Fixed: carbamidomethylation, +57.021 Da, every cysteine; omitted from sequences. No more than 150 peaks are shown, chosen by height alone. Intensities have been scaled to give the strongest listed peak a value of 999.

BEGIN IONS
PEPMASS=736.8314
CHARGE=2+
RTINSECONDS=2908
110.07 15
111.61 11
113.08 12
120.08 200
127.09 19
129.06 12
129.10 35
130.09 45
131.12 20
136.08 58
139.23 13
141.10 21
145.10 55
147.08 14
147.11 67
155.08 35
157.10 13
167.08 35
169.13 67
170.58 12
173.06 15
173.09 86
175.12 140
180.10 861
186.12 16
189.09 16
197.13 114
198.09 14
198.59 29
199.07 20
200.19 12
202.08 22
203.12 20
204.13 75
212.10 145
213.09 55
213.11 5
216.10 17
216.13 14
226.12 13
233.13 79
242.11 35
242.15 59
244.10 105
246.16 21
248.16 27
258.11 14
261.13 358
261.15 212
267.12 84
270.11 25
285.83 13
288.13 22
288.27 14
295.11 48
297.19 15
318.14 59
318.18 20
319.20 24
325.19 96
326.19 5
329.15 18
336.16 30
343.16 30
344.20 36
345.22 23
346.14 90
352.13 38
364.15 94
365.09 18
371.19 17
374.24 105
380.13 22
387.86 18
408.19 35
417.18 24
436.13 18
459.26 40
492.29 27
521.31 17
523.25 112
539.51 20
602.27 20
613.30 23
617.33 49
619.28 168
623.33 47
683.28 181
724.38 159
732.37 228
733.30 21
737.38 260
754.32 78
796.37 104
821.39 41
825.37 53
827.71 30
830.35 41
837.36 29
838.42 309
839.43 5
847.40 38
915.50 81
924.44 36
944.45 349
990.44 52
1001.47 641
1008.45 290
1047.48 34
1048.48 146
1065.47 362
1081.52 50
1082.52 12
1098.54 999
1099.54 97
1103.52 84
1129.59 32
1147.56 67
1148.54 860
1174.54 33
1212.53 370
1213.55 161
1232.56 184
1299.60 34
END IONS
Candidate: IM(ox)FGPDICGM(ox)ATK (high)
Molecular formula: C62H101N15O20S3 | Calculated monoisotopic mass: 1471.6509 Da | Matched intensity: 44% | Cleavages seen: 9 of 12 | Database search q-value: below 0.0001 | Observed mass: 1471.648 Da | Order taken from the database: I1-M2, P5-D6, G9-M10
Annotated peaks: 120.08 [F immonium], 129.10 [y1-H2O], 130.09 [y1-NH3], 147.11 [y1], 197.13 [b2-CH4SO], 248.16 [y2], 261.13 [b2], 270.11 [internal-GPD], 319.20 [y3], 344.20 [b3-CH4SO], 352.13 [internal-M(ox)FG], 365.09 [internal-CGM(ox)], 408.19 [b3], 417.18 [internal-FGPD], 436.13 [internal-CGM(ox)A], 459.26 [y5-CH4SO], 523.25 [y5], 613.30 [b6-CH4SO], 619.28 [y6-CH4SO], 683.28 [y6], 732.37 [y7-CH4SO], 796.37 [y7], 847.40 [y8-CH4SO], 944.45 [y9-CH4SO], 990.44 [y9-H2O], 1001.47 [y10-CH4SO], 1008.45 [y9], 1065.47 [y10], 1148.54 [y11-CH4SO], 1212.53 [y11], 1213.55 [y11 isotope]
Further peaks fit a co-eluting peptide: IQELEEDLEAER, 2+, precursor 737.36. Ions: 175.12 [y1], 242.15 [b2], 371.19 [b3], 617.33 [y5], 1103.52 [y9], 1232.56 [y10], 1299.60 [b11]

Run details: Sample source (organism): Schistosoma mansoni. Recorded for this sample: material: esophageal fragment of adult worm; time: adult, 45 days after mouse infection. Digestion of the proteins employed trypsin. Instrument of acquisition: Q Exactive HF.